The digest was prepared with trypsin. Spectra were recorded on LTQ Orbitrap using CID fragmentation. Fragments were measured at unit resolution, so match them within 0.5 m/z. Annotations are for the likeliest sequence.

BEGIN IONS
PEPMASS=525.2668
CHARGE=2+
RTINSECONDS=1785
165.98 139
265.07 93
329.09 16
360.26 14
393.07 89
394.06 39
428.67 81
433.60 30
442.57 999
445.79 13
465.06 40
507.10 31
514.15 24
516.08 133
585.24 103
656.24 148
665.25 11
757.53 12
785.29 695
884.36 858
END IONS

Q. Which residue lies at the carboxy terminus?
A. Phenylalanine (F).

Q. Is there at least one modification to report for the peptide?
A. Nope.

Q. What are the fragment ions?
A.
165.98,y1 +F
265.07,y2 +V
465.06,y4 +AE
514.15,b4
585.24,b5 +A
656.24,b6 +A
785.29,b7 +E
393.07,b7 2+
884.36,b8 +V
442.57,b8 2+
433.60,b8-H2O 2+
516.08,p-H2O 2+

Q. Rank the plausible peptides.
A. RDELAAEVF - 99%

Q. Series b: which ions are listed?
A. b4, b5, b6, b7 and b8.

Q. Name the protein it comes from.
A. Vitamin B12-dependent ribonucleotide reductase (nrdB2, Q9HPG8, Halobacterium salinarum), residues 91 to 99.